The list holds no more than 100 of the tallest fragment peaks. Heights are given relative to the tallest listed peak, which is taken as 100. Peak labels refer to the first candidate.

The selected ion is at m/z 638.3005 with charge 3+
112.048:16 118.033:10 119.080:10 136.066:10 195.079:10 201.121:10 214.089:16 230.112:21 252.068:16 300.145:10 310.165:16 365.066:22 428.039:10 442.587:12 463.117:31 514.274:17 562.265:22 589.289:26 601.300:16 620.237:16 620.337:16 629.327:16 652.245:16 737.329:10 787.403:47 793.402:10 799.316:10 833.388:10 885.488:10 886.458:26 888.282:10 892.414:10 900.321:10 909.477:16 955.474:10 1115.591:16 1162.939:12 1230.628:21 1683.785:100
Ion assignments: 230.112 = b2+; 514.274 = y4+; 601.300 = y5+; 737.329 = y12++; 787.403 = y7+; 833.388 = y14-H2O++; 886.458 = y8+; 1115.591 = y10+; 1230.628 = y11+; 1683.785 = y14+
Proposed peptides:
  TQPLY(ph)DTQVSVSHTTR | 60%
  TQPLYDT(ph)QVSVSHTTR | 35%
Protein match: Guanylate kinase (gmk, Q8XD88); Protein positions: 27-42; Protein's organism: Escherichia coli; Observed mass: 1911.880 Da

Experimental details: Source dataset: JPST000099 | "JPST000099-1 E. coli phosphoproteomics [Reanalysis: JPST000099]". The sample material stems from Escherichia coli. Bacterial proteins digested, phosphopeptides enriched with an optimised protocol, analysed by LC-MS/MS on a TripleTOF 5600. Conditions of this sample: extract: phosphopeptide enrichment. Cleaved with trypsin. Instrument used: TripleTOF 5600.